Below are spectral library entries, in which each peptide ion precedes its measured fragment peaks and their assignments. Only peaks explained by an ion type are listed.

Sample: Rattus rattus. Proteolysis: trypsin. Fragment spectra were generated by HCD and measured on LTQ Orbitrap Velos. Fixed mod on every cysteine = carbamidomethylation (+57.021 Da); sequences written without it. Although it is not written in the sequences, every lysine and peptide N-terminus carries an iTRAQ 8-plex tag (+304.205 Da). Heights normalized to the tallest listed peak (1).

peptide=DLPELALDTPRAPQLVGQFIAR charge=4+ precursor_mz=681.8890
mz 157.134 y 0.09 ion LA-CO internal;
mz 158.092 y 0.04 ion y(1)-NH3;
mz 175.119 y 0.20 ion y(1);
mz 185.128 y 0.07 ion LA internal;
mz 186.087 y 0.10 ion GQ internal;
mz 199.107 y 0.08 ion TP internal;
mz 227.102 y 0.17 ion PE internal;
mz 246.155 y 0.07 ion y(2);
mz 285.155 y 0.03 ion VGQ internal;
mz 333.157 y 0.06 ion GQF internal;
mz 340.186 y 0.05 ion LPE internal;
mz 359.242 y 0.06 ion y(3);
mz 420.237 y 0.77 ion b(1);
mz 505.325 y 0.11 ion a(2);
mz 506.308 y 0.13 ion y(4);
mz 533.320 y 0.83 ion b(2);
mz 634.368 y 0.06 ion y(5);
mz 691.387 y 0.56 ion y(6);
mz 726.926 y 0.23 ion y(13)^2;
mz 727.426 y 0.28 ion y(13)^2+i;
mz 731.420 y 0.07 ion y(20)^3;
mz 759.416 y 1.00 ion b(4);
mz 768.440 y 0.05 ion y(14)-H2O^2;
mz 777.451 y 0.36 ion y(14)^2;
mz 790.457 y 0.17 ion y(7);
mz 825.957 y 0.08 ion y(15)-H2O^2;
mz 826.457 y 0.12 ion y(15)-NH3^2;
mz 834.963 y 0.22 ion y(15)^2;
mz 835.463 y 0.33 ion y(15)^2+i;
mz 872.501 y 0.24 ion b(5);
mz 882.502 y 0.10 ion y(16)-H2O^2;
mz 891.506 y 0.15 ion y(16)^2;
mz 892.007 y 0.19 ion y(16)^2+i;
mz 903.535 y 0.08 ion y(8);
mz 911.500 y 0.09 ion b(14)^2;
mz 912.005 y 0.18 ion b(14)^2+i;
mz 918.017 y 0.07 ion y(17)-H2O^2;
mz 927.025 y 0.13 ion y(17)^2;
mz 927.523 y 0.27 ion y(17)^2+i;
mz 943.533 y 0.20 ion b(6);
mz 968.046 y 0.06 ion b(15)^2;
mz 974.557 y 0.04 ion y(18)-H2O^2;
mz 1128.661 y 0.17 ion y(10);
mz 1199.692 y 0.08 ion y(11)
Confidence: almost certain

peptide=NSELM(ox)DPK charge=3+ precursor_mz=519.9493
mz 102.055 y 0.16 ion imm E;
mz 274.687 y 0.40 ion y(2)^2;
mz 305.210 y 0.14 ion tag ion;
mz 419.253 y 0.63 ion b(1);
mz 451.315 y 0.67 ion y(1);
mz 478.288 y 0.14 ion a(2);
mz 488.274 y 0.27 ion b(2)-H2O;
mz 506.284 y 0.38 ion b(2);
mz 548.368 y 0.97 ion y(2);
mz 607.331 y 0.27 ion a(3);
mz 617.316 y 0.20 ion b(3)-H2O;
mz 618.305 y 0.13 ion b(3)-NH3;
mz 635.328 y 1.00 ion b(3);
mz 748.411 y 0.25 ion b(4);
mz 1010.474 y 0.10 ion b(6)
Confidence: almost certain